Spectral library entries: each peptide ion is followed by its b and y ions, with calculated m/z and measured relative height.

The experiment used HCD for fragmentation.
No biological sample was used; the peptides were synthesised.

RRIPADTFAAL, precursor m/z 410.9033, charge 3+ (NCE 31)
132.102 | 55 <y1>
203.139 | 13 <y2>
355.209 | 100 <b6 2+>
405.733 | 32 <b7 2+>
479.267 | 68 <b8 2+>
514.785 | 73 <b9 2+>
550.304 | 12 <b10 2+>
957.526 | 4 <b8>

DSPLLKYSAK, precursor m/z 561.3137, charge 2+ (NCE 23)
147.113 | 5 <y1>
203.066 | 6 <b2>
218.150 | 2 <y2>
300.119 | 2 <b3>
305.182 | 2 <y3>
411.758 | 1 <y7 2+>
413.203 | 6 <b4>
460.284 | 100 <y8 2+>
468.245 | 6 <y4>
503.800 | 37 <y9 2+>
526.287 | 5 <b5>
596.340 | 9 <y5>
709.424 | 9 <y6>
817.445 | 1 <b7>
822.508 | 3 <y7>
904.477 | 1 <b8>
919.561 | 10 <y8>
975.515 | 2 <b9>

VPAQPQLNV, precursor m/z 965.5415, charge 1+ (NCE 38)
197.128 | 100 <b2>
232.129 | 26 <y2>
268.166 | 70 <b3>
345.213 | 17 <y3>
396.224 | 100 <b4>
473.272 | 8 <y4>
493.277 | 13 <b5>
570.325 | 63 <y5>
621.336 | 17 <b6>
734.420 | 5 <b7>

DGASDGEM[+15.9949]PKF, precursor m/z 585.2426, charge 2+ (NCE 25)
166.086 | 6 <y1>
173.056 | 62 <b2>
244.093 | 63 <b3>
294.181 | 9 <y2>
331.125 | 21 <b4>
391.234 | 41 <y3>
420.184 | 2 <y7 2+>
446.152 | 9 <b5>
463.700 | 14 <y8 2+>
499.218 | 16 <y9 2+>
502.703 | 3 <b10 2+>
503.173 | 1 <b6>
527.729 | 4 <y10 2+>
538.269 | 14 <y4>
632.216 | 4 <b7>
667.312 | 6 <y5>
724.333 | 44 <y6>
779.251 | 10 <b8>
839.360 | 54 <y7>
876.304 | 1 <b9>
926.392 | 100 <y8>
997.430 | 8 <y9>
1004.399 | 1 <b10>
1054.451 | 1 <y10>

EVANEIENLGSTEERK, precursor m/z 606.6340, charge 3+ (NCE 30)
147.113 | 17 <y1>
229.118 | 32 <b2>
300.155 | 7 <b3>
303.214 | 8 <y2>
375.193 | 5 <y6 2+>
403.704 | 8 <y7 2+>
432.257 | 4 <y3>
460.246 | 10 <y8 2+>
517.267 | 20 <y9 2+>
561.299 | 6 <y4>
581.789 | 82 <y10 2+>
638.331 | 70 <y11 2+>
662.347 | 10 <y5>
702.852 | 48 <y12 2+>
749.379 | 14 <y6>
759.873 | 41 <y13 2+>
795.392 | 100 <y14 2+>
806.400 | 58 <y7>
919.484 | 11 <y8>
1033.527 | 12 <y9>
1162.570 | 12 <y10>

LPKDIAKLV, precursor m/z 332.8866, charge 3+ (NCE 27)
118.086 | 8 <y1>
211.144 | 1 <b2>
215.655 | 1 <y4 2+>
227.637 | 2 <b4 2+>
231.170 | 22 <y2>
339.239 | 1 <b3>
359.265 | 16 <y3>
383.745 | 48 <b7 2+>
393.758 | 22 <y7 2+>
430.302 | 17 <y4>
440.287 | 1 <b8 2+>
442.284 | 100 <y8 2+>
454.266 | 14 <b4>
543.386 | 6 <y5>
567.350 | 1 <b5>
638.387 | 5 <b6>
658.413 | 32 <y6>
766.482 | 8 <b7>
786.508 | 16 <y7>

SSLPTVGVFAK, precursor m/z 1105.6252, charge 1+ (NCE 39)
147.113 | 50 <y1>
218.150 | 82 <y2>
288.155 | 24 <b3>
365.218 | 100 <y3>
464.287 | 27 <y4>
521.308 | 83 <y5>
620.377 | 20 <y6>
818.477 | 47 <y8>

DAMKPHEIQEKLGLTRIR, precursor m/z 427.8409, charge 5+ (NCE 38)
175.119 | 100 <y1>
187.071 | 10 <b2>
272.133 | 6 <b5 2+>
288.203 | 22 <y2>
358.232 | 41 <y6 2+>
414.774 | 47 <y7 2+>
478.822 | 20 <y8 2+>
531.646 | 48 <y13 3+>
543.343 | 20 <y9 2+>
545.352 | 8 <y4>
563.997 | 6 <y14 3+>
607.372 | 24 <y10 2+>
663.914 | 34 <y11 2+>
715.457 | 15 <y6>
728.436 | 49 <y12 2+>
796.965 | 10 <y13 2+>
845.492 | 7 <y14 2+>